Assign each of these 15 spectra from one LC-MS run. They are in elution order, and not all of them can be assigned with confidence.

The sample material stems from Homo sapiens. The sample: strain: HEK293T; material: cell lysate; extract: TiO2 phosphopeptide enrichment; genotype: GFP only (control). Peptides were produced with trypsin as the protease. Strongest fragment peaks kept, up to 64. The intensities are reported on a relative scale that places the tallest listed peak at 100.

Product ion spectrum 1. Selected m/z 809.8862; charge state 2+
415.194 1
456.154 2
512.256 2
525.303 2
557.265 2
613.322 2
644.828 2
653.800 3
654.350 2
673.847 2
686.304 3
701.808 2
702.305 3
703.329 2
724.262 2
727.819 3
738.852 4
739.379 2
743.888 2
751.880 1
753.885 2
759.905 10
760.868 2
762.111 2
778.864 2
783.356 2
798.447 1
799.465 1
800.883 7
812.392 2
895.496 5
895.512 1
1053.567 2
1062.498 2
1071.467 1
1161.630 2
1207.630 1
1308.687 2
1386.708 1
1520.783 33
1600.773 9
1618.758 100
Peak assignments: 613.322 (y5); 798.447 (y7); 895.496 (y8); 1062.498 (y9); 703.329 (y13++); 738.852 (y14++); 557.265 (b7); 724.262 (b8); 654.350 (y13-H3PO4++); 727.819 (b15-H2O++); 800.883 (p-H2O++); 1618.758 (p)
Peptide candidates:
1) AAATGNAS(ph)PGKLEHSK - fairly confident, 90%
Formula: C64H108N21O26P
Precursor error: +4.1 ppm
Protein: Lysine-specific histone demethylase 2 (KDM1B, Q8NB78)
Location: 240-255
Organism: Homo sapiens
Observed mass: 1617.758 Da

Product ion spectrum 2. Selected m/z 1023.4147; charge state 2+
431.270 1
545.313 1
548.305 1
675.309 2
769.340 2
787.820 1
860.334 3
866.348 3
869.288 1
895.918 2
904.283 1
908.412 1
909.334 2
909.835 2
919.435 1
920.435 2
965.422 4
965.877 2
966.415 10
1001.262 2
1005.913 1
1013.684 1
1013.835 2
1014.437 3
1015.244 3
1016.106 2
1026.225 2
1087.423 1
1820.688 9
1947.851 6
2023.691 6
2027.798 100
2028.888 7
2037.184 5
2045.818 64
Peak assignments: 431.270 (y3); 545.313 (y4); 860.334 (y14++); 1820.688 (y15); 2045.818 (p)
Peptide candidates:
1) QPTVAS(ph)PAES(ph)DEENRQK - fairly confident, 85%
2) QPT(ph)VASPAES(ph)DEENRQK - doubtful, 5%
Formula: C76H126N24O38P2
Precursor error: +0.4 ppm
Protein: DNA-binding protein SATB1 (SATB1, Q01826)
Location: 628-644
Organism: Homo sapiens
Observed mass: 2044.815 Da

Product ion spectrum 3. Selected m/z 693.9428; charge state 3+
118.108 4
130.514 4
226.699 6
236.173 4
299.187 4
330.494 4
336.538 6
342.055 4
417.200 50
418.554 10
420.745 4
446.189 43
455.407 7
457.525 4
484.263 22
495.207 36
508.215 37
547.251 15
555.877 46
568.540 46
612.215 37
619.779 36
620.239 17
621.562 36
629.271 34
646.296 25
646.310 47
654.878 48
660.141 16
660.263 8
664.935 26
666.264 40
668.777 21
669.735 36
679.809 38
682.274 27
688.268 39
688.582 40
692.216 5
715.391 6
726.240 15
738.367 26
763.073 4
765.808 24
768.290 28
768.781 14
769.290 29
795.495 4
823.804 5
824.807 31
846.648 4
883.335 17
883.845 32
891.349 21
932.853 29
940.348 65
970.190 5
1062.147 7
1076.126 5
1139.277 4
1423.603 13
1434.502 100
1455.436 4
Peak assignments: 612.215 (y10++); 1434.502 (y13); 768.290 (y14++); 940.348 (y17++); 664.935 (y18+++); 417.200 (b4); 646.310 (b6); 620.239 (y12-H3PO4++); 668.777 (y13-H3PO4++); 823.804 (y15-NH3++); 891.349 (y17-H3PO4++); 629.271 (b6-NH3); 688.268 (p-NH3+++); 446.189 (internal DTQT)
Peptide candidates:
1) SIDTQTPGGADRGSNNS(ph)S(ph)R - doubtful, 35%
2) SIDTQTPGGADRGS(ph)NNSS(ph)R - doubtful, 25%
3) SIDTQTPGGADRGS(ph)NNS(ph)SR - doubtful, 25%
Protein: Protein FAM117B (FAM117B, Q6P1L5)
Location: 391-409
Organism: Homo sapiens
Observed mass: 2078.807 Da

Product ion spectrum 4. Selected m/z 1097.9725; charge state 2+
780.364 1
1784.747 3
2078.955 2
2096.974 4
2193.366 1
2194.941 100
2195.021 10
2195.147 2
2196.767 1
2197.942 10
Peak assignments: 1784.747 (y20); 780.364 (b11); 2194.941 (p)
Peptide candidates:
1) GGPGAAPGGASPASSSSAASS(ph)PSSGR - doubtful, 25%
2) GGPGAAPGGASPASSSSAASSPSS(ph)GR - doubtful, 5%
3) GGPGAAPGGASPASSSSAASSPS(ph)SGR - doubtful, 5%
4) GGPGAAPGGASPASSSSAAS(ph)SPSSGR - doubtful, 5%
5) another sequence or form - tentative, 60%
Observed mass: 2193.930 Da

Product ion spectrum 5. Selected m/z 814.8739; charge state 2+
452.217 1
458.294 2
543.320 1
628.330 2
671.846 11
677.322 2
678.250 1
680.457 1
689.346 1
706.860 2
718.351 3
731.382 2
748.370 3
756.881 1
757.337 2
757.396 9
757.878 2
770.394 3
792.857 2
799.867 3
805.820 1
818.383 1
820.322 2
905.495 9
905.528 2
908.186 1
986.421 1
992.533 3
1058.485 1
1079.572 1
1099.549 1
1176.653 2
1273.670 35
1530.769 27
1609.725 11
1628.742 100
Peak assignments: 543.320 (y5); 905.495 (y8); 992.533 (y9); 1079.572 (y10); 1273.670 (y12); 628.330 (y12-H2O++); 671.846 (y13-H3PO4++); 452.217 (b5-H3PO4); 1628.742 (p)
Peptide candidates:
1) TSS(ph)PPSSPQHSPALR - fairly confident, 85%
2) another sequence or form - doubtful, 15%
Formula: C65H106N21O26P
Precursor error: -1.4 ppm
Protein: PR domain zinc finger protein 2 (PRDM2, Q13029)
Location: 737-751
Organism: Homo sapiens
Observed mass: 1627.733 Da

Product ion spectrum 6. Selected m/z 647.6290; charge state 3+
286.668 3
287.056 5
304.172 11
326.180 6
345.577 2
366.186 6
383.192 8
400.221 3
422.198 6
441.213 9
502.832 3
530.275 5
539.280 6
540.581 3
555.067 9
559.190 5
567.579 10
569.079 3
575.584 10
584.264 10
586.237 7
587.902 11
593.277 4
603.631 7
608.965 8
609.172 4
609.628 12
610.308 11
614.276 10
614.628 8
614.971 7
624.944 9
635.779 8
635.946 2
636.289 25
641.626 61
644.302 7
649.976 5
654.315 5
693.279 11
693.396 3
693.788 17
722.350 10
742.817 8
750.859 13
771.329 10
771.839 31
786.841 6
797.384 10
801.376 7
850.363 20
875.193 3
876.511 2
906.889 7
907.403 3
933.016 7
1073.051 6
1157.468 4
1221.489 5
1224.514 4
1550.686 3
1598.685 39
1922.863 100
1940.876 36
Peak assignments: 586.237 (y9++); 635.779 (y10++); 693.279 (y11++); 742.817 (y12++); 771.329 (y13++); 1598.685 (y14); 850.363 (y15++); 906.889 (y16++); 400.221 (b4); 644.302 (y11-H3PO4++); 722.350 (y13-H3PO4++); 750.859 (y14-H3PO4++); 801.376 (y15-H3PO4++); 383.192 (b4-NH3); 539.280 (b6-NH3); 654.315 (b7-NH3); 614.971 (p-H3PO4+++); 641.626 (p-H2O+++)
Peptide candidates:
1) QLTGGVDVERNS(ph)TEAER - tentative, 50%
2) QLTGGVDVERNST(ph)EAER - tentative, 40%
Protein: Eukaryotic translation initiation factor 4 gamma 3 (EIF4G3, O43432)
Location: 1179-1195
Organism: Homo sapiens
Observed mass: 1939.865 Da

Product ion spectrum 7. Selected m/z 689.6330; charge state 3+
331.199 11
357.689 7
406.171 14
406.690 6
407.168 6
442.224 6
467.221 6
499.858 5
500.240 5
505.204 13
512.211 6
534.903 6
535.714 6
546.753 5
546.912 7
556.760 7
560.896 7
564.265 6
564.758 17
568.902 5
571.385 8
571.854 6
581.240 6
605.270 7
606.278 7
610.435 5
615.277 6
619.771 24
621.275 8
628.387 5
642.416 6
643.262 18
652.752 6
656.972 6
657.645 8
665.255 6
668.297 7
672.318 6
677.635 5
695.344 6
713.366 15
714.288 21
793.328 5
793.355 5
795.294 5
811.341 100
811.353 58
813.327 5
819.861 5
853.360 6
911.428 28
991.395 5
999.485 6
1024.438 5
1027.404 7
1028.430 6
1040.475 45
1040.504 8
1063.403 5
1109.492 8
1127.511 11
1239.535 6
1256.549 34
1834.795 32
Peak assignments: 331.199 (y3); 512.211 (y4); 643.262 (y5); 714.288 (y6); 811.341 (y7); 406.171 (y7++); 1027.404 (y9); 1834.795 (y16); 406.690 (b7++); 911.428 (b8); 1040.475 (b9); 1127.511 (b10); 564.265 (b10++); 1256.549 (b11); 713.366 (y7-H3PO4); 793.328 (y7-H2O); 505.204 (y9-H2O++); 1109.492 (b10-H2O); 619.771 (b11-H2O++); 668.297 (b12-H2O++); 819.861 (b15-H3PO4++); 656.972 (p-H3PO4+++)
Peptide candidates:
1) TMIVHDDVESEPAMT(ph)PSK - fairly confident, 95%
Formula: C83H136N21O34PS2
Precursor error: +1.6 ppm
Protein: Mitogen-activated protein kinase kinase kinase kinase 4 (MAP4K4, O95819)
Location: 814-831
Organism: Homo sapiens
Observed mass: 2065.877 Da

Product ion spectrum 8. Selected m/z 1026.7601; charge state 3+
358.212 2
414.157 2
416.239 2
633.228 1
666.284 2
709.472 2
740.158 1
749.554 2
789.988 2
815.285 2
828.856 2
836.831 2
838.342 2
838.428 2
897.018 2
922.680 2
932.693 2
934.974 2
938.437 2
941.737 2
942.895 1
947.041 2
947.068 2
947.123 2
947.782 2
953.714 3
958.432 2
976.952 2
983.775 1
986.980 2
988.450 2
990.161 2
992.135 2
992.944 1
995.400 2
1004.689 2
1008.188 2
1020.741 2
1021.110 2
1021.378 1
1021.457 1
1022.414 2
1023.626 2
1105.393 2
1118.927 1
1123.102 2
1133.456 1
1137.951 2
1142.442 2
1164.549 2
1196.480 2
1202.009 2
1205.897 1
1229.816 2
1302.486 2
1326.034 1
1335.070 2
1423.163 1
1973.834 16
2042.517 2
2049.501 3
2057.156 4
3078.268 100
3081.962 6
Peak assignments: 358.212 (y3); 1137.951 (b21++); 1020.741 (p-H2O+++); 3078.268 (p)
Peptide candidates:
1) LSHEDDHILEDAGSSDISS(ph)DAAC(cam)TNPNK - doubtful, 20%
2) LSHEDDHILEDAGSSDIS(ph)SDAAC(cam)TNPNK - doubtful, 20%
3) LSHEDDHILEDAGSS(ph)DISSDAAC(cam)TNPNK - doubtful, 5%
4) another sequence or form - tentative, 55%
Observed mass: 3077.258 Da

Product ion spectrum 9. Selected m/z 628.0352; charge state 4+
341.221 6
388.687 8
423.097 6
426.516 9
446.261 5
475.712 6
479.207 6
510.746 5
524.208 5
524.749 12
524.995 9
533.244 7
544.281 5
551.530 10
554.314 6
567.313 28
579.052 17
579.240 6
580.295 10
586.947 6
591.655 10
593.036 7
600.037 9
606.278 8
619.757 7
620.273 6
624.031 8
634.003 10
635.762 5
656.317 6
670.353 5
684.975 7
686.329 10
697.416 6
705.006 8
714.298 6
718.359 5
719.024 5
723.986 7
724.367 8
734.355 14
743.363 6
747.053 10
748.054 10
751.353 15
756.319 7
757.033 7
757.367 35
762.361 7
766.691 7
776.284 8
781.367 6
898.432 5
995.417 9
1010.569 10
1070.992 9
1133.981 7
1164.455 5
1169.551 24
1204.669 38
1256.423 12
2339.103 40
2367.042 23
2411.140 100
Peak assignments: 341.221 (y3); 567.313 (y5); 1010.569 (y9); 554.314 (y10++); 1204.669 (y11); 686.329 (y12++); 743.363 (y13++); 705.006 (y18+++); 2367.042 (y20); 734.355 (y13-H2O++); 670.353 (internal PAFKPE)
Peptide candidates:
1) AASS(ph)DQLRDNS(ph)PPPAFKPEPPK - tentative, 50%
2) AAS(ph)SDQLRDNS(ph)PPPAFKPEPPK - doubtful, 35%
Protein: Tight junction protein 2 (TJP2, Q9UDY2)
Location: 976-997
Organism: Homo sapiens
Observed mass: 2508.112 Da

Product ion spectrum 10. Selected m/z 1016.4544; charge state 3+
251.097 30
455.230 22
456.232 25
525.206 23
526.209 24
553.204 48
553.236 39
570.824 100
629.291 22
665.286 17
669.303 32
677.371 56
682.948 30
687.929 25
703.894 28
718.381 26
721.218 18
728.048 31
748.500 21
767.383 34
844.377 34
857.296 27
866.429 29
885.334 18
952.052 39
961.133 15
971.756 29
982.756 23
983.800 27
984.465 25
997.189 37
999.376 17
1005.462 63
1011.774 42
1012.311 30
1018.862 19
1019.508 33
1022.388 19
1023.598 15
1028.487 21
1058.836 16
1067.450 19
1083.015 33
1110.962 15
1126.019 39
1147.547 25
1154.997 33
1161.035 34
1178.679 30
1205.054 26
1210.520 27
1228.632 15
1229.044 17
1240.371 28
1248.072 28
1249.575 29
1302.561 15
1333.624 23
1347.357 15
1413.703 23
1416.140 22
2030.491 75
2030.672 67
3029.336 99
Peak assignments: 570.824 (y10++); 767.383 (y13++); 866.429 (y15++); 1161.035 (y22++); 1248.072 (y24++); 553.204 (b5); 885.334 (b9); 999.376 (b11); 718.381 (y13-H3PO4++); 455.230 (b5-H3PO4); 629.291 (b7-H3PO4); 844.377 (b10-H3PO4); 525.206 (a5); 983.800 (p-H3PO4+++)
Peptide candidates:
1) T(ph)NSGISSASGGSTEPTT(ph)PDSERPAQALLR - leaning, 80%
2) TNS(ph)GISSASGGSTEPTT(ph)PDSERPAQALLR - doubtful, 5%
3) another sequence or form - doubtful, 15%
Protein: Ral GTPase-activating protein subunit beta (RALGAPB, Q86X10)
Location: 718-746
Organism: Homo sapiens
Observed mass: 3046.341 Da

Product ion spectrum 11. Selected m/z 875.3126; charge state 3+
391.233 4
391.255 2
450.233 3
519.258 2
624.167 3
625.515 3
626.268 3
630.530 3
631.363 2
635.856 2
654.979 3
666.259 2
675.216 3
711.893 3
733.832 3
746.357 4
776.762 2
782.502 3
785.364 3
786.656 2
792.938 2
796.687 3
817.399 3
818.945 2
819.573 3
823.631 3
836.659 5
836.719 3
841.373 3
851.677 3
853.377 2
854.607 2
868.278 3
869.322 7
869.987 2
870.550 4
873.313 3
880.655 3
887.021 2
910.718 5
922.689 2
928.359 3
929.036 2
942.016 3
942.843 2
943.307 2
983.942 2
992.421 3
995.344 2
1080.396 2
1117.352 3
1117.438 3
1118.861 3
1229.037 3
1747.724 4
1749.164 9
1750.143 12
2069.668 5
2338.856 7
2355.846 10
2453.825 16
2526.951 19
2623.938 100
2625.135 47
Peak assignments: 391.233 (y3); 785.364 (y6); 2453.825 (y20); 1117.352 (b19++); 2355.846 (y20-H3PO4); 666.259 (b13-H3PO4++); 869.322 (p-H2O+++); 2623.938 (p)
Peptide candidates:
1) AVS(ph)GYQSHDDSSDNS(ph)EC(cam)SFPFK - doubtful, 15%
2) AVSGYQS(ph)HDDSSDNS(ph)EC(cam)SFPFK - doubtful, 10%
3) AVSGYQSHDDS(ph)SDNS(ph)EC(cam)SFPFK - doubtful, 10%
4) AVSGYQSHDDSS(ph)DNS(ph)EC(cam)SFPFK - doubtful, 5%
5) another sequence or form - tentative, 60%
Observed mass: 2622.916 Da

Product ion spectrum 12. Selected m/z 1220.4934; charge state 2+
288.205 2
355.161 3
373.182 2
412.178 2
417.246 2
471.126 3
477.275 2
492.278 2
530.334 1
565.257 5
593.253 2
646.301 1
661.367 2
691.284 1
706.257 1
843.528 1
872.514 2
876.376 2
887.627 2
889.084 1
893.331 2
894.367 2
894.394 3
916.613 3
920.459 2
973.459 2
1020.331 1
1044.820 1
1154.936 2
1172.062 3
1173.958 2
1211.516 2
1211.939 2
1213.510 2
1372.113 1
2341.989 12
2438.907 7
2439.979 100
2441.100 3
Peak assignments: 288.205 (y2); 417.246 (y3); 530.334 (y4); 661.367 (y5); 593.253 (b6); 894.394 (b9); 412.178 (b5-H2O); 876.376 (b9-H2O); 2439.979 (p)
Peptide candidates:
1) TAAGEYDSVSES(ph)EDEEMLEIR - tentative, 50%
2) TAAGEYDSVS(ph)ESEDEEMLEIR - doubtful, 30%
3) TAAGEYDS(ph)VSESEDEEMLEIR - doubtful, 5%
Protein: GTP-binding protein 4 (GTPBP4, Q9BZE4)
Location: 461-481
Organism: Homo sapiens
Observed mass: 2438.972 Da

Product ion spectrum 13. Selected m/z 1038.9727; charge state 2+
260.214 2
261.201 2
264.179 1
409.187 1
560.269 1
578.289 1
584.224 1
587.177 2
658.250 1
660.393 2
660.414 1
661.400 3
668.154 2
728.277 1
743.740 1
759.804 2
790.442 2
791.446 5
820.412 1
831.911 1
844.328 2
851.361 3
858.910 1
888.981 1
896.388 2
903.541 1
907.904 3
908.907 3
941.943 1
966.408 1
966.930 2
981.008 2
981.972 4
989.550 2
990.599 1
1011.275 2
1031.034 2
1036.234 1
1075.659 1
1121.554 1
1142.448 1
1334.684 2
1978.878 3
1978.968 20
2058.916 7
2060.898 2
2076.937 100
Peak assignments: 660.393 (y6); 989.550 (y9); 851.361 (y15++); 907.904 (y16++); 658.250 (b5); 858.910 (y16-H3PO4++); 560.269 (b5-H3PO4); 2076.937 (p)
Peptide candidates:
1) VYLS(ph)DSDNNSLETGEILK - leaning, 65%
2) VYLSDS(ph)DNNSLETGEILK - doubtful, 25%
3) another sequence or form - doubtful, 10%
Protein: Bromodomain and WD repeat-containing protein 1 (BRWD1, Q9NSI6)
Location: 1602-1619
Organism: Homo sapiens
Observed mass: 2075.931 Da

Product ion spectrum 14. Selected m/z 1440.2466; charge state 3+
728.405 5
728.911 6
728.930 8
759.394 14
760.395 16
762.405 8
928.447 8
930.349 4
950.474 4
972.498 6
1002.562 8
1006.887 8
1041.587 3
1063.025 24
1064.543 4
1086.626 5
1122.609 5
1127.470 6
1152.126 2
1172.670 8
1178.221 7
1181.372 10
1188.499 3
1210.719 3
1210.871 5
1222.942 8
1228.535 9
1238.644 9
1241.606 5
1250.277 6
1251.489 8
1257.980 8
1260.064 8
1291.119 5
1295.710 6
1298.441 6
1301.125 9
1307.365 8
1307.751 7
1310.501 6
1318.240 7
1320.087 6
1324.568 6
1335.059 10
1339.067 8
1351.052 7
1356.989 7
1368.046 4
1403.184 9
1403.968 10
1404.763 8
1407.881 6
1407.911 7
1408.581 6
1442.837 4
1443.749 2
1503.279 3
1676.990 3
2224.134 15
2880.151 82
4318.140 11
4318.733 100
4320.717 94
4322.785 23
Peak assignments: 759.394 (y7); 972.498 (y9); 728.405 (y14++); 1063.025 (y20++); 2224.134 (y21); 1241.606 (y23++); 930.349 (b7); 4318.733 (p); 728.911 (y14++ M+1)
Peptide candidates:
1) DETEYEYS(ph)GS(ph)EEEEEEVPEQEGEPSSIVNVPGESTLR - doubtful, 25%
2) DETEY(ph)EY(ph)SGSEEEEEEVPEQEGEPSSIVNVPGESTLR - doubtful, 10%
3) DET(ph)EYEYS(ph)GSEEEEEEVPEQEGEPSSIVNVPGESTLR - doubtful, 5%
4) another sequence or form - tentative, 60%
Observed mass: 4317.718 Da

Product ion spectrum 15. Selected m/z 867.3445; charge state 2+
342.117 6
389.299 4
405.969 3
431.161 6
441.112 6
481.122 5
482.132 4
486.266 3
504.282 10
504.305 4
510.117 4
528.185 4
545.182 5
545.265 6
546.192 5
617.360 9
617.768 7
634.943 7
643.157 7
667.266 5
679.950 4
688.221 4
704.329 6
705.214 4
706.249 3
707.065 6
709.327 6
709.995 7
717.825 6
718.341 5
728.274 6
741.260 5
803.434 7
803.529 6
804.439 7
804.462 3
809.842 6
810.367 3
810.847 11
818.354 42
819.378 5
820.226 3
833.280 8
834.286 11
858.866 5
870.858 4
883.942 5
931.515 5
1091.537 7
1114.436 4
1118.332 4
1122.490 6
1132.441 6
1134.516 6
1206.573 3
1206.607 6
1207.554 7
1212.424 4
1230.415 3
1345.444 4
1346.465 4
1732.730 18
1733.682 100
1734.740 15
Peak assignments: 504.282 (y4); 617.360 (y5); 803.434 (y6); 931.515 (y7); 1091.537 (y8); 1206.573 (y9); 643.157 (b6); 1230.415 (b10); 1345.444 (b11); 486.266 (y4-H2O); 717.825 (y12-NH3++); 510.117 (b5-H2O); 545.182 (b6-H3PO4); 705.214 (b7-H3PO4); 833.280 (b8-H3PO4); 1132.441 (b10-H3PO4); 1212.424 (b10-H2O); 818.354 (p-H3PO4++); 1733.682 (p); 804.439 (y6 M+1)
Peptide candidates:
1) S(ph)DSSADC(cam)QWLDTLR - tentative, 45%
2) SDSS(ph)ADC(cam)QWLDTLR - doubtful, 30%
3) SDS(ph)SADC(cam)QWLDTLR - doubtful, 25%
Protein: Mitogen-activated protein kinase kinase kinase 20 (MAP3K20, Q9NYL2)
Location: 565-578
Organism: Homo sapiens
Observed mass: 1732.674 Da